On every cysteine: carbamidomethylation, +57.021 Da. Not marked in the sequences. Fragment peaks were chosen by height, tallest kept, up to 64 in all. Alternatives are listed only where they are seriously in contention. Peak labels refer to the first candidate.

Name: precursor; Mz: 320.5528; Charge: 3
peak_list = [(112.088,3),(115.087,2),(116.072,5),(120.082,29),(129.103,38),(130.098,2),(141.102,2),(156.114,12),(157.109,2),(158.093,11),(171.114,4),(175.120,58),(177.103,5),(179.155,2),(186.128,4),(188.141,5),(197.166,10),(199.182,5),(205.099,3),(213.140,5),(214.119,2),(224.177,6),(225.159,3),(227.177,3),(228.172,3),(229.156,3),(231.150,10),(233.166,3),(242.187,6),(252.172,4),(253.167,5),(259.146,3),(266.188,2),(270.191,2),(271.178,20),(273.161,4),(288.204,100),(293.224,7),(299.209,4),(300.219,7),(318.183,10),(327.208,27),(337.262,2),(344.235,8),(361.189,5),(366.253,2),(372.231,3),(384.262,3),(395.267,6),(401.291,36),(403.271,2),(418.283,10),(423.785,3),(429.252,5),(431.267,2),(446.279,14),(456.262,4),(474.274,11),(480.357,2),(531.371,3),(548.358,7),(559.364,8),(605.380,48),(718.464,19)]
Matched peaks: y1 +R at 175.12, y2 +L at 288.20, y3 +I at 401.29, y4 +F at 548.36, y5 +G at 605.38, y6 +I at 718.46, y7²⁺ +K at 423.79, b2 +LK at 242.19, b5 +IGF at 559.36, y1-H2O at 157.11, y1-NH3 at 158.09, y2-NH3 at 271.18, y3-NH3 at 384.26, b2-H2O at 224.18, b2-NH3 at 225.16, b3-H2O at 337.26, b4-NH3 at 395.27, a5 at 531.37, internal-IG at 171.11, internal-GF-CO at 177.10, internal-IL-CO at 199.18, internal-GF at 205.10, internal-IL at 227.18, internal-KIG at 299.21, internal-IGF at 318.18, internal-IGFI at 431.27, internal-KIGF at 446.28, imm. R-NH3 at 112.09, imm. F at 120.08
First choice: LKIGFILR
Confidence in the match: 99%
Theoretical neutral mass: 958.6328 Da; Precursor mass error: +3.9 ppm; Matched intensity: 66%; Taxon: Homo sapiens

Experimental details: Source species: Homo sapiens. Digestion was done with trypsin. Fragmentation was done with HCD.